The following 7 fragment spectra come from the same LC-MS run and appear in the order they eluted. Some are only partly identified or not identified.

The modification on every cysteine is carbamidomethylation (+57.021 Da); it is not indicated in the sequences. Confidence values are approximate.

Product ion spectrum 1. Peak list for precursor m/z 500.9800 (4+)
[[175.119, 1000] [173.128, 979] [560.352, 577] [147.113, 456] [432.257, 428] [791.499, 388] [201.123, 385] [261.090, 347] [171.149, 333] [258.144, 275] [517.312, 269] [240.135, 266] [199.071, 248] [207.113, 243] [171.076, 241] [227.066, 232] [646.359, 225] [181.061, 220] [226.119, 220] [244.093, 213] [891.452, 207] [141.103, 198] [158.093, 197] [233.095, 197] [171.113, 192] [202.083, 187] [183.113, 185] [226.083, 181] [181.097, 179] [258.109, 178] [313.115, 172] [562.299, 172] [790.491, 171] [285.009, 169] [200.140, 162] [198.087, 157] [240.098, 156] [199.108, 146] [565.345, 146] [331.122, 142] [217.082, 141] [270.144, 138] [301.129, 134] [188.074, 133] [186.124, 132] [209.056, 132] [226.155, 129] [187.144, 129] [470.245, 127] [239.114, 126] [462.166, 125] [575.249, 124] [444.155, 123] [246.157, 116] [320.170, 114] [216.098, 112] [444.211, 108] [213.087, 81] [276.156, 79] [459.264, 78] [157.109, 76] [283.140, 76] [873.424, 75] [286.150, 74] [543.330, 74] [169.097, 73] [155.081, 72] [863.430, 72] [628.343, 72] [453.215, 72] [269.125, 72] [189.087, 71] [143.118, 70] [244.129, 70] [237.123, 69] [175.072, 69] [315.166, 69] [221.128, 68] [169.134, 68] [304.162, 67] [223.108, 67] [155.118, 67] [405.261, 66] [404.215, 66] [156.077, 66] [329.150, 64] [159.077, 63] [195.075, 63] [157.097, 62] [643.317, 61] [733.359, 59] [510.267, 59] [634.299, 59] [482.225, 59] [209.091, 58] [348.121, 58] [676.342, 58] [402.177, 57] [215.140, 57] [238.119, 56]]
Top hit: MESNLYQDQSEDKREK isolated at M+1 [very likely]
Elemental formula: C81H130N24O33S; Matched intensity: 19%; Neutral mass: 1999.891 Da (M+1 peak); Stretches of unproven order: M1-E2, Y6-Q9, S10-D12
Peak identities: y(1) = 147.113, y(2) = 276.156, y(3) = 432.257, y(4) = 560.352, y(7) = 891.452, b(2) = 261.090, b(3) = 348.121, b(4) = 462.166, b(5) = 575.249, y(2)-H2O = 258.144, y(4)-NH3 = 543.330, b(4)-H2O = 444.155, a(2) = 233.095

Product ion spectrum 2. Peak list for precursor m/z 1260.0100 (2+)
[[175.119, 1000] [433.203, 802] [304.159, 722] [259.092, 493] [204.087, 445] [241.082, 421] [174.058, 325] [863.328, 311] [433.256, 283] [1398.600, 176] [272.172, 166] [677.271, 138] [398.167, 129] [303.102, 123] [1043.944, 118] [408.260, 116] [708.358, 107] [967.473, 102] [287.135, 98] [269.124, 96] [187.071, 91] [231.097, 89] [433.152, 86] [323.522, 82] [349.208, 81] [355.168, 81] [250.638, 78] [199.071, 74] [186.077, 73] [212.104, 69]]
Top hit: (carb)-MEEPPVREEEEEEGEEDEER [very likely]
Elemental formula: C99H151N27O48S; Matched intensity: 64%; Neutral mass: 2518.005 Da; Stretches of unproven order: M1-E3, P4-E11, G14-E15, E16-D17
Peak identities: y(1) = 175.119, y(2) = 304.159, y(3) = 433.203, y(5) = 677.271, y(7) = 863.328, y(17)^2+ = 1043.944, b(11) = 1398.600, y(2)-NH3 = 287.135, int EG = 187.071, int EE-CO = 231.097, int EE-H2O = 241.082, int EE = 259.092

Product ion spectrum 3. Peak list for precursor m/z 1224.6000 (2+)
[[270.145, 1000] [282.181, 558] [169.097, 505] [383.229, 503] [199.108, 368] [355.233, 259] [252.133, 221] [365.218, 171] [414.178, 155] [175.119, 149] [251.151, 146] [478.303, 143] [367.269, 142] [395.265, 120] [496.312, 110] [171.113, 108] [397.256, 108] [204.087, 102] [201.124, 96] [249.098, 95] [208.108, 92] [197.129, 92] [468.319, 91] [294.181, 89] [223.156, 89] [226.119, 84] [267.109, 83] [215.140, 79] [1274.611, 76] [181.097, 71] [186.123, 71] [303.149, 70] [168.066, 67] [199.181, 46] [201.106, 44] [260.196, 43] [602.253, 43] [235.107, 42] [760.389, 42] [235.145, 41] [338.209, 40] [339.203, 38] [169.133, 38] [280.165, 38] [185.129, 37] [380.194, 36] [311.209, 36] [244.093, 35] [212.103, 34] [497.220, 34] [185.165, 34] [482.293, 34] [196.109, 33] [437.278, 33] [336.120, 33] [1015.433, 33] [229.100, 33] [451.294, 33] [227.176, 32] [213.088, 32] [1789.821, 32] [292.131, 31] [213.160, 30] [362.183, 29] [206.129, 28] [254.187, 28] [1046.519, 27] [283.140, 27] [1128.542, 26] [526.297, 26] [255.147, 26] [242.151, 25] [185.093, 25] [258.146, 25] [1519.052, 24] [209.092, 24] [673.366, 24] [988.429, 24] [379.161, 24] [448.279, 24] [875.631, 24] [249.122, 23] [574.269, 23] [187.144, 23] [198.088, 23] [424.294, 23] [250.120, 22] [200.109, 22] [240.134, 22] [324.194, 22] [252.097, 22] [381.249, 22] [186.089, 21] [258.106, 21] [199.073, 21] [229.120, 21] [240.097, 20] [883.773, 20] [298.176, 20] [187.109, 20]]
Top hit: TPALIVYGDQDPMGQTSFEHLK isolated at M+1 [very likely]
Elemental formula: C109H167N27O35S; Matched intensity: 54%; Neutral mass: 2447.185 Da (M+1 peak); Stretches of unproven order: T1-P2, V6-D11, P12-M13, G14-T16, L21-K22
Peak identities: y(2) = 260.196, y(3) = 397.256, y(4) = 526.297, y(5) = 673.366, y(6) = 760.389, y(9) = 1046.519, y(11) = 1274.611, b(2) = 199.108, b(3) = 270.145, b(4) = 383.229, b(5) = 496.312, b(2)-H2O = 181.097, b(3)-H2O = 252.133, b(4)-H2O = 365.218, b(5)-H2O = 478.303, a(2) = 171.113, a(3) = 242.151, a(4) = 355.233, a(5) = 468.319, int PAL = 282.181, int YGD = 336.120, int EHL-H2O = 362.183, int EHL = 380.194, int PALI = 395.265, int FEH = 414.178, b(2) iso1 = 200.109

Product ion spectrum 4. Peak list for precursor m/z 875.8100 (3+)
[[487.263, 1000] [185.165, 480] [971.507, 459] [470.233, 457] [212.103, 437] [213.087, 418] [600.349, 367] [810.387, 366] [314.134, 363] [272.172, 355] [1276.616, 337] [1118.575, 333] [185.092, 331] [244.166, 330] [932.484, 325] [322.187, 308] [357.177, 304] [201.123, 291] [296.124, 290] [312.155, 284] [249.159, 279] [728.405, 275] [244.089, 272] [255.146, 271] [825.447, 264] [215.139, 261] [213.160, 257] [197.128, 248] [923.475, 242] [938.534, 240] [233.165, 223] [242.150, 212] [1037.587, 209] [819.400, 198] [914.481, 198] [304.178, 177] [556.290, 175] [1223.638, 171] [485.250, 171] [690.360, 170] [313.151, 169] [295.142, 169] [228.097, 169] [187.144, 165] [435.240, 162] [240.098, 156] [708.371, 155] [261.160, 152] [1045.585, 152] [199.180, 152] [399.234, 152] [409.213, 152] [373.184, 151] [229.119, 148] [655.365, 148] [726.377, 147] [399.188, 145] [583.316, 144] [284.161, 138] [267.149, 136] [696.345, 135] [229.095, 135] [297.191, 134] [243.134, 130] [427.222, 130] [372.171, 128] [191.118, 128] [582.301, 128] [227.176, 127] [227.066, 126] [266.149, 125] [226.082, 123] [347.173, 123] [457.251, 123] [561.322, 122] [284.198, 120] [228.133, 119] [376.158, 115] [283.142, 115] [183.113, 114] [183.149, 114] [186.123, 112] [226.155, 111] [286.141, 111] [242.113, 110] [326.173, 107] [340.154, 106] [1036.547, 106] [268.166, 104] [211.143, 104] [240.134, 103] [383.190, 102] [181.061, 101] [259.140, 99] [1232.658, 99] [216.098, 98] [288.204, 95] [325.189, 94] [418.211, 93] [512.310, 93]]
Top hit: SPVDAGKAVIVIQDIFGWQLPNTR isolated at M+1 [likely] / SPVDAGKAVIVIQ(deam)DIFGWQLPNTR [long shot]
Neutral mass: 2624.408 Da (M+1 peak)
Peak identities, taking the likeliest candidate: y(4) = 487.263, y(5) = 600.349, y(6) = 728.405, y(7) = 914.481, y(8) = 971.507, y(9) = 1118.575, b(2) = 185.092, b(3) = 284.161, b(4) = 399.188, b(8) = 726.377, b(9) = 825.447, b(10) = 938.534, b(11) = 1037.587, y(2)-NH3 = 259.140, y(3)-NH3 = 373.184, y(5)-NH3 = 583.316, b(3)-H2O = 266.149, b(8)-H2O = 708.371, int AVI = 284.198, int VDA = 286.141, int PNT-H2O = 295.142, int PVD = 312.155, int PNT = 313.151, int LPN = 325.189, int IQD = 357.177, int PVDA = 383.190, int GWQL = 485.250

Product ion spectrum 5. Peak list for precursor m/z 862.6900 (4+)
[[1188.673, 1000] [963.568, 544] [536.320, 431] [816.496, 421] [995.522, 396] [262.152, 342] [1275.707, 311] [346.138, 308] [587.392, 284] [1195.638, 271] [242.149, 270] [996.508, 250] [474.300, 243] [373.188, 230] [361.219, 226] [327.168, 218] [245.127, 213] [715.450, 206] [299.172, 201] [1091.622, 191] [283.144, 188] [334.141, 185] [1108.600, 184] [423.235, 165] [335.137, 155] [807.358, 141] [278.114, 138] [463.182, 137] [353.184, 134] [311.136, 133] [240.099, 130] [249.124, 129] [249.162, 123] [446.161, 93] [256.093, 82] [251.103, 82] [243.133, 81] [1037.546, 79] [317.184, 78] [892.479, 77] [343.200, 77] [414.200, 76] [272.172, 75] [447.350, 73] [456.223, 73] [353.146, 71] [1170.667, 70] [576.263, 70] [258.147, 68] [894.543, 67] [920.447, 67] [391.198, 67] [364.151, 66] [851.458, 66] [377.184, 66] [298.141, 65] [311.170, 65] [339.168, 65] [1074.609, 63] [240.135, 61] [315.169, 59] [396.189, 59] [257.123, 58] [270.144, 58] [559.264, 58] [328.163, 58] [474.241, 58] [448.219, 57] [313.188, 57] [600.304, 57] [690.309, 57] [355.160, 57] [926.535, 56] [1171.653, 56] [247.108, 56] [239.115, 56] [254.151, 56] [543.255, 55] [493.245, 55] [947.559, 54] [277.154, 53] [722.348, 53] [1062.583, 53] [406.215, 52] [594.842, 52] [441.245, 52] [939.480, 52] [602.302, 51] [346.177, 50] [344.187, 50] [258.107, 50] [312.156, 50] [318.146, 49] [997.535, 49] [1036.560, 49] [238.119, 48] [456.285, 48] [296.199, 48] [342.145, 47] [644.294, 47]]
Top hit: SGSISYTELQQALSQMGYNLSPQFTQLLVSR isolated at M+1 [very likely]
Elemental formula: C151H240N40O50S; Matched intensity: 46%; Neutral mass: 3446.731 Da (M+1 peak); Stretches of unproven order: S1-L20, S30-R31
Peak identities: y(2) = 262.152, y(3) = 361.219, y(4) = 474.300, y(5) = 587.392, y(6) = 715.450, y(7) = 816.496, y(8) = 963.568, y(9) = 1091.622, y(10) = 1188.673, y(10)^2+ = 594.842, y(11) = 1275.707, y(2)-NH3 = 245.127, y(9)-NH3 = 1074.609, y(10)-H2O = 1170.667, y(10)-NH3 = 1171.653, b(4)-H2O = 327.168, b(5)-H2O = 414.200, b(8)-H2O = 807.358, b(9)-H2O = 920.447, int GSI-H2O = 240.135, int GSI = 258.147, int QAL = 313.188, int NLS = 315.169, int QQA = 328.163, int GYN = 335.137, int TQL = 343.200, int PQF = 373.188, int QFT = 377.184, int YNL = 391.198, int LQQA = 441.245, int GYNL = 448.219, int TQLL = 456.285

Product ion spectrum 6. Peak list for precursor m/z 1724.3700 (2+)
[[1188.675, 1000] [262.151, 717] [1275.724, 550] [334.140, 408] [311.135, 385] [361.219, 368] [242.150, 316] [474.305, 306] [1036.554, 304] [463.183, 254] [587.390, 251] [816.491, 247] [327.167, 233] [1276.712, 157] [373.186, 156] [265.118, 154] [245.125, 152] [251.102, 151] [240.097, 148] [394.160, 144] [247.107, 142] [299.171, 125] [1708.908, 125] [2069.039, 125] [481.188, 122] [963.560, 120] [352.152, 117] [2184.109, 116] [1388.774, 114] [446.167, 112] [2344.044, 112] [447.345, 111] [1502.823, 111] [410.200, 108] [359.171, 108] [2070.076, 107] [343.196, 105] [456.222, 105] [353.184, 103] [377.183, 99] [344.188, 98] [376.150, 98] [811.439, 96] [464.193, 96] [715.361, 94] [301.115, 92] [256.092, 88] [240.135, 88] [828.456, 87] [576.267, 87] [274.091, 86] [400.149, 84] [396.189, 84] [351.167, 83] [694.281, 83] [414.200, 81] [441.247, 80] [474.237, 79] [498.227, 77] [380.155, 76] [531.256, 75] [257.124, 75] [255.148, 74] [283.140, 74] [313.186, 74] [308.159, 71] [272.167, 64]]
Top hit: SGSISYTELQQALSQMGYNLSPQFTQLLVSR isolated at M+1 [very likely]
Elemental formula: C151H240N40O50S; Matched intensity: 62%; Neutral mass: 3446.725 Da (M+1 peak); Stretches of unproven order: S1-L13, S14-Y18, P22-Q23, T25-Q26, S30-R31
Peak identities: y(2) = 262.151, y(3) = 361.219, y(4) = 474.305, y(5) = 587.390, y(7) = 816.491, y(8) = 963.560, y(10) = 1188.675, y(11) = 1275.724, y(12) = 1388.774, y(13) = 1502.823, y(18) = 2069.039, y(2)-NH3 = 245.125, y(3)-NH3 = 344.188, b(4)-H2O = 327.167, b(5)-H2O = 414.200, int LQ = 242.150, int YT-H2O = 247.107, int SY = 251.102, int QQ = 257.124, int YT = 265.118, int QAL = 313.186, int SYT-H2O = 334.140, int TQL = 343.196, int SYT = 352.152, int QFT-H2O = 359.171, int PQF = 373.186, int YTE-H2O = 376.150, int QFT = 377.183, int YTE = 394.160, int LQQA = 441.247, int PQFT = 474.237

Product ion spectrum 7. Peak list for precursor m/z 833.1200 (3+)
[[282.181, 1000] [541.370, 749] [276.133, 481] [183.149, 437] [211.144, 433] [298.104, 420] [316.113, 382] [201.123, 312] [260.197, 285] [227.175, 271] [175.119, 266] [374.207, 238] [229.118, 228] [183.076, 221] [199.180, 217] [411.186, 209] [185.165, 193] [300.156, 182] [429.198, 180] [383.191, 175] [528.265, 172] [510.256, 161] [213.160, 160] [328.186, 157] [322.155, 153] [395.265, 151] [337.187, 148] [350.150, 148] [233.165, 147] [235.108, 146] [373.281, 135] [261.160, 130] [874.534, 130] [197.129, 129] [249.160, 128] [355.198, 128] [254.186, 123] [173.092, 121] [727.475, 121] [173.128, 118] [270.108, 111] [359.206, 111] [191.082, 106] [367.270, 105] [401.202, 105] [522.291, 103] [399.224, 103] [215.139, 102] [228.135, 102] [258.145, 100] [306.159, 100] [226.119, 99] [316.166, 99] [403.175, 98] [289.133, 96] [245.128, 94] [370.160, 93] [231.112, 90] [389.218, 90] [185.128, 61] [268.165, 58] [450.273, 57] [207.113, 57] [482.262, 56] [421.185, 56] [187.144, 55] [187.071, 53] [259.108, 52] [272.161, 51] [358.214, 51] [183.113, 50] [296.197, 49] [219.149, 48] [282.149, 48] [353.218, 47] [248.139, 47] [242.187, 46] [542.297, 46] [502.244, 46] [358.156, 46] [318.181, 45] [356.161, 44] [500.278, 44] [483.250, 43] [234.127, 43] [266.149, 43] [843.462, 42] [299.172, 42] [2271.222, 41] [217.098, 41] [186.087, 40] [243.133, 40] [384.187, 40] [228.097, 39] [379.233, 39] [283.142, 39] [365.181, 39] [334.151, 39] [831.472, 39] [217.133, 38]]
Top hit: EADLVIFQ(deam)FPLYWFSVPAILK [likely] / EADLVIFQFPLYWFSVPAILK isolated at M+1 [long shot]
Neutral mass: 2496.338 Da
Peak identities, taking the likeliest candidate: y(2) = 260.197, y(3) = 373.281, y(3)^2+ = 187.144, y(5) = 541.370, y(7) = 727.475, y(8) = 874.534, b(3) = 316.113, b(4) = 429.198, b(5) = 528.265, y(2)-H2O = 242.187, b(2)-H2O = 183.076, b(3)-H2O = 298.104, b(4)-H2O = 411.186, b(5)-H2O = 510.256, a(2) = 173.092, a(4) = 401.202, int VPA = 268.165, int PAI = 282.181, int ADL = 300.156, int DLV = 328.186, int SVPA = 355.198, int FPL = 358.214, int PLY = 374.207, int PAIL = 395.265, int ADLV = 399.224, int WFS-H2O = 403.175, int WFS = 421.185

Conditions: The biological material was derived from Homo sapiens. The study asks whether protein cargo in exosomes stays ubiquitylated, by profiling the proteome and ubiquitylation sites of human urinary exosomes. Exosome proteins were fractionated and analysed as a total proteome. Ubiquitin-remnant peptides were enriched by immunoprecipitation to map ubiquitylation sites and linkage types. Proteolysis was carried out with trypsin. Fragmented using HCD.